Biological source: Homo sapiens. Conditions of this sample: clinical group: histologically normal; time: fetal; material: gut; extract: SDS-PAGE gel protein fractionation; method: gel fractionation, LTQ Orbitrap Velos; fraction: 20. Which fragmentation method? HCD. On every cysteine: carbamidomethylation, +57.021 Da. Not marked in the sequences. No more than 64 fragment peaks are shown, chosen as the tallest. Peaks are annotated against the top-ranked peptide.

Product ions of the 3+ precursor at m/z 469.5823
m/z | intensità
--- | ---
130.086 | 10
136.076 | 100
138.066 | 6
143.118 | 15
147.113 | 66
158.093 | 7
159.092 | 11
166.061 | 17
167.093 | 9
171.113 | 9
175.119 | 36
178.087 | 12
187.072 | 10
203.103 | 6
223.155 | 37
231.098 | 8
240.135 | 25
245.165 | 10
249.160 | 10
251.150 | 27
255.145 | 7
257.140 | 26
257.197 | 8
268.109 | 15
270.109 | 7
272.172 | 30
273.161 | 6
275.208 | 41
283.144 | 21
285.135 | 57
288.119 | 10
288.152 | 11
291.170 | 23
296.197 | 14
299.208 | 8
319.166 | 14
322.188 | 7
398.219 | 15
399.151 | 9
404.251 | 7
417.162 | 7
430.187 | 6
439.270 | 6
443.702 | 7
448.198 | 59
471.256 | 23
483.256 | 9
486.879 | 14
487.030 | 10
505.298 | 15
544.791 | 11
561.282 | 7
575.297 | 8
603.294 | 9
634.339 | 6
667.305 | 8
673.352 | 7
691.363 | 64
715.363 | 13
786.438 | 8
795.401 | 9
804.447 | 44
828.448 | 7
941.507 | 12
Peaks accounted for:
mz,ion
147.113,y1 +K
275.208,y2 +K
404.251,y3 +E
505.298,y4 +T
634.339,y5 +E
691.363,y6 +G
804.447,y7 +I
941.507,y8 +H
471.256,y8²⁺
544.791,y9²⁺ +F
319.166,b2 +(ac)-LY
603.294,b4 +FH
130.086,y1-NH3
257.197,y2-H2O
673.352,y6-H2O
786.438,y7-H2O
291.170,a2
575.297,a4
143.118,internal IG-CO
171.113,internal IG
187.072,internal GE
203.103,internal ET-CO
223.155,internal HI-CO
231.098,internal ET
251.150,internal HI
257.140,internal FH-CO
270.109,internal GET-H2O
285.135,internal FH
288.119,internal GET
398.219,internal FHI
417.162,internal GETE
448.198,internal YFH
561.282,internal YFHI
136.076,immonium Y
Sequence: (ac)-LYFHIGETEKK, secure
Modified residues: acetylation on the N-terminus | Elemental formula: C66H99N15O19 | Calculated monoisotopic mass: 1405.7242 Da | Error: +0.6 ppm | Bonds covered: 9 of 10 | Taxon: Homo sapiens | Order not fixed by the main ion series: L1-Y2